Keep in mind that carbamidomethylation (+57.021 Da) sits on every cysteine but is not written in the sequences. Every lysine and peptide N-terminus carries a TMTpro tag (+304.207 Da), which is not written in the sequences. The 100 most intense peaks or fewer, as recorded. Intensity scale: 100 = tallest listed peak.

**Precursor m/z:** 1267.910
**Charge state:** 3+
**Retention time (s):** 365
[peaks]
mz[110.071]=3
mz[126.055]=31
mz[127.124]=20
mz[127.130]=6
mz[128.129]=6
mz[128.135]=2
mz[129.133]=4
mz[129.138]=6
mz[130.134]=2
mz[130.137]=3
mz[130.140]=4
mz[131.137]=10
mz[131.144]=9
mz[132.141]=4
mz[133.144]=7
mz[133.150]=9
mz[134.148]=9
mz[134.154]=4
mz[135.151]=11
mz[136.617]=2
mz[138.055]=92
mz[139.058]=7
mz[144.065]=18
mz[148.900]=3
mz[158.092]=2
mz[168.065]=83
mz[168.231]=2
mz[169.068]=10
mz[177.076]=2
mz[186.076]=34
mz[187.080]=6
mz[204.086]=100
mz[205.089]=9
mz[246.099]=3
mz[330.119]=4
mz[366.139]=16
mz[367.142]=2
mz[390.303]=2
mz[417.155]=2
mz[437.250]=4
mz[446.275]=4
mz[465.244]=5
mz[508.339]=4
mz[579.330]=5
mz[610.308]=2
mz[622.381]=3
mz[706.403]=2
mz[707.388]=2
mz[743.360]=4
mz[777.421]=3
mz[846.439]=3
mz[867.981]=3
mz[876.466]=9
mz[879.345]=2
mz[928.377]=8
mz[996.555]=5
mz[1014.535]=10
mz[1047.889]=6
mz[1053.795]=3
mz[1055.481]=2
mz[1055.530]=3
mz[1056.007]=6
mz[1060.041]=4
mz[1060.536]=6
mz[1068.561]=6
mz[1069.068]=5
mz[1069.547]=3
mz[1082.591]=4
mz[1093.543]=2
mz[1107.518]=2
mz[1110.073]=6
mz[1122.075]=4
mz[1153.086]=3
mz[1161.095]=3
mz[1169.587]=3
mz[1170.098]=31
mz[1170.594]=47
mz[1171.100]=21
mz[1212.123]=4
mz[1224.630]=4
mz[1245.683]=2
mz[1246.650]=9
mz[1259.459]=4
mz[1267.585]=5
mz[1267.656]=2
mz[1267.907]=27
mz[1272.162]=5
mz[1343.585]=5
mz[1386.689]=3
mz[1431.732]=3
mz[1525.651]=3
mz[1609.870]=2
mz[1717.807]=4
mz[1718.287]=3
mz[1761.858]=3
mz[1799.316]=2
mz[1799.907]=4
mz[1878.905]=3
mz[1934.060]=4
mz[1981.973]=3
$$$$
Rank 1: CIQAN[Glycan:HexNAc5Hex4]YSLMENGK at M+2 (confidence 0.90)
Modified residues: an N-glycan of composition HexNAc5Hex4 on N5
Intensity explained: 69%
Protein: Apolipoprotein D (APOD, P05090)
Observed mass: 3800.708 Da (M+2 peak)
Assigned peaks: 204.09 -> HexNAc oxonium, 138.06 -> HexNAc fragment oxonium, 168.07 -> HexNAc-2H2O oxonium, 1170.59 -> Y1^2 M+1, 186.08 -> HexNAc-H2O oxonium, 1170.10 -> Y1^2, 1171.10 -> Y1^2 M+2, 127.12 -> reporter ion, 144.07 -> HexNAc fragment oxonium, 366.14 -> HexHexNAc oxonium, 135.15 -> reporter ion, 169.07 -> HexNAc-2H2O oxonium M+1, 131.14 -> reporter ion, 205.09 -> HexNAc oxonium M+1, 131.14 -> reporter ion, 133.15 -> reporter ion, 134.15 -> reporter ion, 139.06 -> HexNAc fragment oxonium M+1, 133.14 -> reporter ion, 127.13 -> reporter ion, 129.14 -> reporter ion, 187.08 -> HexNAc-H2O oxonium M+1, 1068.56 -> Y0^2, 128.13 -> reporter ion, 1069.07 -> Y0^2 M+1, 465.24 -> b1, 508.34 -> y2, 134.15 -> reporter ion, 1082.59 -> y7, 132.14 -> reporter ion, 130.14 -> reporter ion, 437.25 -> a1, 129.13 -> reporter ion, 777.42 -> b4, 130.14 -> reporter ion, 622.38 -> y3, 367.14 -> HexHexNAc oxonium M+1, 130.13 -> reporter ion, 128.14 -> reporter ion

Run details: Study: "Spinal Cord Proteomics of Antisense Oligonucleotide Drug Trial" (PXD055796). Sample: Homo sapiens. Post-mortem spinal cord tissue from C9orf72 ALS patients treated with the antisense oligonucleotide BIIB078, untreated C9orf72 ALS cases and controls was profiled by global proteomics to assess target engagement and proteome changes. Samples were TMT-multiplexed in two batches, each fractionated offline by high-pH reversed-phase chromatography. Experimental condition: run type: fraction series; material: spinal cord tissue; extract: high-pH reversed-phase peptide fraction; fraction: 86. Proteolytic enzyme: trypsin. Recorded with HCD fragmentation (instrument: Orbitrap Astral).